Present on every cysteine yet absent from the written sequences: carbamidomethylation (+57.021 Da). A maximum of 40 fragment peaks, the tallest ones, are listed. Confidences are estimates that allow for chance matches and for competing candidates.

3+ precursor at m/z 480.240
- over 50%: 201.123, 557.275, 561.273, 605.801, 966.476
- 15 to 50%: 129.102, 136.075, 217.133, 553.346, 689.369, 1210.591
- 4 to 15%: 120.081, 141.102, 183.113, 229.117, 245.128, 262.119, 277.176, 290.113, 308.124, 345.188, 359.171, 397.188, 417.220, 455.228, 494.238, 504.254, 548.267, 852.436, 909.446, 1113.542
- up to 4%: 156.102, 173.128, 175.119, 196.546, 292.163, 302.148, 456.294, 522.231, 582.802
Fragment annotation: y10 at 966.476, a2 at 201.123, y11²⁺ at 557.275, y6 at 561.273, y12²⁺ at 605.801, y12 at 1210.591, internal PF-CO at 217.133, y7 at 689.369, imm Y at 136.075, imm F at 120.081, b2 at 229.117, y11 at 1113.542, y5 at 504.254, y7²⁺ at 345.188, internal PF at 245.128, y8 at 852.436, y4 at 417.220, y9 at 909.446, y9²⁺ at 455.228, internal FGG at 262.119, internal PFGG at 359.171, y11-H2O²⁺ at 548.267, y1 at 175.119, internal YK at 292.163, internal PFGGY at 522.231, internal PFG at 302.148
Proposed sequence: DLPFGGYKGSGQGR
Certainty: 0.99
Mods: none; Calculated mass: 1437.7001 Da; Backbone bonds with an ion: 10 of 13; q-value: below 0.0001; Residues the ladder does not order: D1-L2, G11-G13

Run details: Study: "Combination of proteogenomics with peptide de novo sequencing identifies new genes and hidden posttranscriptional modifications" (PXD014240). Sample origin: Sordaria macrospora. Recorded for this sample: strain: R19027 (wild type); genotype: wild type; genome: PRJNA391581; material: mycelium; time: 7 days; medium: BMM liquid medium; method: trypsin digestion, pH 8. The digestion used trypsin.